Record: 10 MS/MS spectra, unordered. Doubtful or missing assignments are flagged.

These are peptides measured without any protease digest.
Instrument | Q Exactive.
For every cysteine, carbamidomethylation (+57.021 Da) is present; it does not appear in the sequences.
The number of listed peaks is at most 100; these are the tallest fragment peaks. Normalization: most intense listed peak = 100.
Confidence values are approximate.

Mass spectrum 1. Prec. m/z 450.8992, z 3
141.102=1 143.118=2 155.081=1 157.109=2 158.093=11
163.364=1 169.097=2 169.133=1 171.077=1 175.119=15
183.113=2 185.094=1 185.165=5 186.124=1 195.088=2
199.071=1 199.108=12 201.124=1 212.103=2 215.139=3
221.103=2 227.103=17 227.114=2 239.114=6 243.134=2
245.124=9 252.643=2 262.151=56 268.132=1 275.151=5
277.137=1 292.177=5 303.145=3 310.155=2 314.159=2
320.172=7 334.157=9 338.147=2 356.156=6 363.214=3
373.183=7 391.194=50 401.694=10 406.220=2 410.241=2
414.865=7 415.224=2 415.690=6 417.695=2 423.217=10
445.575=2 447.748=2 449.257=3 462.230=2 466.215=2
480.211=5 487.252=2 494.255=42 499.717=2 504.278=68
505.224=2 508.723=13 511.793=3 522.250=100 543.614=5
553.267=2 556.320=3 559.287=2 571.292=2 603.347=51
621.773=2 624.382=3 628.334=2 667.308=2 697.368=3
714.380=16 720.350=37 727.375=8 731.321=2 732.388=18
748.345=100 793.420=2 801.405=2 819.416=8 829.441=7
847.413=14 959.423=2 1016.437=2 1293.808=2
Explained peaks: none made
Assignment: unknown
Neutral mass: 1349.676 Da

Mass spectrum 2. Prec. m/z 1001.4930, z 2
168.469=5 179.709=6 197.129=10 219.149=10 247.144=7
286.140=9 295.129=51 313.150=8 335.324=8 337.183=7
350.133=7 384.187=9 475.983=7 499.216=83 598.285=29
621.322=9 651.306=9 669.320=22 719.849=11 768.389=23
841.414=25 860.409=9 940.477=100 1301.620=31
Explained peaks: y2 295.129, b5 621.322, b7 841.414, b8 940.477, b13++ 719.849, y8-H2O 860.409, VP internal 197.129, VF-CO internal 219.149, VF internal 247.144, ADV internal 286.140, PSQ internal 313.150, EGY internal 350.133, PSQA internal 384.187, PSQAD internal 499.216, PSQADV internal 598.285
Assignment: KSYIEGYVPSQADVAVFE, probability 0.90
Chemical formula: C92H136N20O30; Calculated monoisotopic mass: 2000.9731 Da; Share of listed intensity explained: 76%; Backbone bonds with an ion: 5 of 17; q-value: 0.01; Protein match: Elongation factor 1-beta (Eef1b, O70251); Location: 22-39; Species: Mus musculus; Neutral mass: 2000.971 Da; Residues the ladder does not order: K1-E5, G6-Y7, P9-D13, V14-V16, F17-E18

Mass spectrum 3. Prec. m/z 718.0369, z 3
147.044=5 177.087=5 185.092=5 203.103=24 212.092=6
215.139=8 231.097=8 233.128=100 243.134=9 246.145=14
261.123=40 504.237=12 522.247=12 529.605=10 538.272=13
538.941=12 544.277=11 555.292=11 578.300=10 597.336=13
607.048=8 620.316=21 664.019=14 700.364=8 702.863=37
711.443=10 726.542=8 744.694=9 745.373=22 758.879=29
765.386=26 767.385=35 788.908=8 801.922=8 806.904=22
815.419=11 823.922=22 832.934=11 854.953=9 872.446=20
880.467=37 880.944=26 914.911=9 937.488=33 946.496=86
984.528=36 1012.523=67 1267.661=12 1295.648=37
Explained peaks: none made
Assignment: unassigned
Neutral mass: 2151.089 Da

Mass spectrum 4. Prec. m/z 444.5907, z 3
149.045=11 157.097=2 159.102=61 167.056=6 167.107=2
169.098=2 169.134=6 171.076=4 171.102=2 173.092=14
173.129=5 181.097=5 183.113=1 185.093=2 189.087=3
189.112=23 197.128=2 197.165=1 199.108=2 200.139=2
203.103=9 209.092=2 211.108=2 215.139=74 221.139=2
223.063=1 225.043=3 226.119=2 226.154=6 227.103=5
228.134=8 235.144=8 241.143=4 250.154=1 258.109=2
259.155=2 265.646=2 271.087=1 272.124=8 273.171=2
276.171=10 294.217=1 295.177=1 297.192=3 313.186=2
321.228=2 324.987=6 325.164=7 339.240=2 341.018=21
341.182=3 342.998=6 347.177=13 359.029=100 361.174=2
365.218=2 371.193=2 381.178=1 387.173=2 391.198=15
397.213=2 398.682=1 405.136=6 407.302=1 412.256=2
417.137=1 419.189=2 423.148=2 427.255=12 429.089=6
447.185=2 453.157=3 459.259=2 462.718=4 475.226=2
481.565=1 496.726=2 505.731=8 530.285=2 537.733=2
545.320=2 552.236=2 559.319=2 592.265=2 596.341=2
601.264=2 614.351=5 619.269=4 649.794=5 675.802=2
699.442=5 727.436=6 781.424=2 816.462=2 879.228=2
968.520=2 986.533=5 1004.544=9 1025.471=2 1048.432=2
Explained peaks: y2 215.139, b2 276.171, b3 391.198, b6++ 365.218, b7 816.462, b8++ 459.259, b9 1004.544, b10++ 559.319, y2-H2O 197.128, b9-H2O 986.533
Assignment: FKDPKISTSLPV, probability 0.98
Chemical formula: C62H102N14O18; Calculated monoisotopic mass: 1330.7497 Da; Share of listed intensity explained: 20%; Backbone bonds with an ion: 7 of 11; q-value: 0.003; Protein match: Plastin-2 (Lcp1, Q61233); Location: 541-552; Species: Mus musculus; Neutral mass: 1330.750 Da; Residues the ladder does not order: F1-K2, P4-I6, P11-V12

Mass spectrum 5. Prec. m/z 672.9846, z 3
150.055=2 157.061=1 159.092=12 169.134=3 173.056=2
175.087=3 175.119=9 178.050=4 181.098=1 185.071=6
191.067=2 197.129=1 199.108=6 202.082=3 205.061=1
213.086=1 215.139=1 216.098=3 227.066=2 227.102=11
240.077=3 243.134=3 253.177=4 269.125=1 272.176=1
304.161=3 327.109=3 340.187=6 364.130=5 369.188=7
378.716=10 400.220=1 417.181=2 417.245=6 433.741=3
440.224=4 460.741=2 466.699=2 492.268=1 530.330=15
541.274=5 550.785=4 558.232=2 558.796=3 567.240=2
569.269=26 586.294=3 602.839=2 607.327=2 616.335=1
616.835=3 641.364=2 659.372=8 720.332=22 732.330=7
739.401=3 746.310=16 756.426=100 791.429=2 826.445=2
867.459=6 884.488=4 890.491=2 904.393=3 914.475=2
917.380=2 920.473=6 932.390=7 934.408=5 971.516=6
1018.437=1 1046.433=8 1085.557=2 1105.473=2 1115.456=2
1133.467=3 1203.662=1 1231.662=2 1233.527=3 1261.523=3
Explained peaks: y2 191.067, b4 492.268, b6 791.429, b7 920.473, b7++ 460.741, b10 1231.662, b10++ 616.335, y2-H2O 173.056, b9-H2O++ 550.785, b10-H2O++ 607.327, a10 1203.662, imm. W 159.092
Assignment: TRPHWLEPTIYSSEEDG, probability 0.80; else anything else, probability 0.20
Neutral mass: 2015.932 Da

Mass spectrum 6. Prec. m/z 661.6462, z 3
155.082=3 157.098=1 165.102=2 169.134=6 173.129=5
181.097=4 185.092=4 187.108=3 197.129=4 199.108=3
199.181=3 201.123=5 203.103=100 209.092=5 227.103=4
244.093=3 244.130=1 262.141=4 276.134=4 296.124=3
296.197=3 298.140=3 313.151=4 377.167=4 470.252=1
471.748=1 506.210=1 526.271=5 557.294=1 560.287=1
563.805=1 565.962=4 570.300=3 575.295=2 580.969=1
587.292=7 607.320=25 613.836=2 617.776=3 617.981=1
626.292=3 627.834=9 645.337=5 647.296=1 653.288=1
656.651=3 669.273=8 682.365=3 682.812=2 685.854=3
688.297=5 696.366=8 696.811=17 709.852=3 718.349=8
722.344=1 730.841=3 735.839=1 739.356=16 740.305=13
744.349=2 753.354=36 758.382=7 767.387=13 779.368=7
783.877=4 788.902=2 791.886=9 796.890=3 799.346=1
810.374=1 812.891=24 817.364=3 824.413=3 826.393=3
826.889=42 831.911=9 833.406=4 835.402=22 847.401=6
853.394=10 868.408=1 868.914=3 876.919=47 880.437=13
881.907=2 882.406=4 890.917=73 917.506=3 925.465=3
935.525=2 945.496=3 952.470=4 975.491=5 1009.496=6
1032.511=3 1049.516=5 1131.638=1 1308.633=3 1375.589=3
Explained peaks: none made
Assignment: unknown
Neutral mass: 1981.917 Da

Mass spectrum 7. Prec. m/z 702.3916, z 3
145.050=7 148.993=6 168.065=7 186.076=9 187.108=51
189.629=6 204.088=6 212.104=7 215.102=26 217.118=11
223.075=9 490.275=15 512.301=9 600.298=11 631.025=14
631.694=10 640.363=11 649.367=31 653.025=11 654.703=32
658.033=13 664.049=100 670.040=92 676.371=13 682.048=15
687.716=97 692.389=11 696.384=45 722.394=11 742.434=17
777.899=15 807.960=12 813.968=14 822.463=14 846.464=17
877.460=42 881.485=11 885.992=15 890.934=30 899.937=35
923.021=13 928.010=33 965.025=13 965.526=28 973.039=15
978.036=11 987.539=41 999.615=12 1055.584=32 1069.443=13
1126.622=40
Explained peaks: none made
Assignment: none found
Neutral mass: 2104.153 Da

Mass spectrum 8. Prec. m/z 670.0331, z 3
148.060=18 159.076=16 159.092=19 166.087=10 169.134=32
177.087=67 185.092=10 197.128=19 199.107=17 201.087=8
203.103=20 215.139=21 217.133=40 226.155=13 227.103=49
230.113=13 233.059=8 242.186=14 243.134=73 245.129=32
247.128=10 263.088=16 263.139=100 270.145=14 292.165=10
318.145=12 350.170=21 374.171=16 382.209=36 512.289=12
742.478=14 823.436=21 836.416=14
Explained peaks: none made
Assignment: unidentified
Neutral mass: 2007.077 Da

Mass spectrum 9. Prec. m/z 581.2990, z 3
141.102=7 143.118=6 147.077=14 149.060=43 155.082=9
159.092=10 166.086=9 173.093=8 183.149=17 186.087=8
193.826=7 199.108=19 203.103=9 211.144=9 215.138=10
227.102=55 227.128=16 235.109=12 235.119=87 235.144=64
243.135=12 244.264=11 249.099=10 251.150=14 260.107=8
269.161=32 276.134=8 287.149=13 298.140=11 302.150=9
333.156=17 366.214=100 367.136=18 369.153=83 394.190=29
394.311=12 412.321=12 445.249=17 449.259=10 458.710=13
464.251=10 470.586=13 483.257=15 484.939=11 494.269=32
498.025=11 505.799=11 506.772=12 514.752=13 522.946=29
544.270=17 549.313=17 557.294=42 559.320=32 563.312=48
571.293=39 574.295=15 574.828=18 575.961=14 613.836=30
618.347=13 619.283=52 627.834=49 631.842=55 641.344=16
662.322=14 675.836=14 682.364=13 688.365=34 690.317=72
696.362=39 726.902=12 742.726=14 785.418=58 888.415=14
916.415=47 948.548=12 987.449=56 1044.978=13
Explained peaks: none made
Assignment: no confident match
Neutral mass: 1740.875 Da

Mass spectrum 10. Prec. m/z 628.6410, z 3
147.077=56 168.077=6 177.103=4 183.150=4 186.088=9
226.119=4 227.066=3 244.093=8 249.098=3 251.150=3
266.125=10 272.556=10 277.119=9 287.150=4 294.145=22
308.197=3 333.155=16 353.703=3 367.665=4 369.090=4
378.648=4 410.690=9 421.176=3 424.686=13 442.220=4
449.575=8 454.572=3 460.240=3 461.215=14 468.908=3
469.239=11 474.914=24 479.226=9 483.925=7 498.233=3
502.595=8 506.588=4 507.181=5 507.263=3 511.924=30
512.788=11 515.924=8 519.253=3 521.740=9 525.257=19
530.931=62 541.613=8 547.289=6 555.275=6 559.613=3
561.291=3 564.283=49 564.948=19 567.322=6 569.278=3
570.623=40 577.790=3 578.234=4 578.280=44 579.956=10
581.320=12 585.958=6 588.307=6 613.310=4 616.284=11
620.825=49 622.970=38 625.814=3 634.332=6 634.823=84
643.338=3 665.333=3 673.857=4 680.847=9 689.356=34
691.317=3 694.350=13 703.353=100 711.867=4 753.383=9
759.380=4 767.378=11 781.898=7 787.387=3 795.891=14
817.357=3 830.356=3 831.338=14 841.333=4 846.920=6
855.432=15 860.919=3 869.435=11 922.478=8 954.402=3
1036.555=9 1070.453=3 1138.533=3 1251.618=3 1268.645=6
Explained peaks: none made
Assignment: no peptide assigned
Neutral mass: 1882.901 Da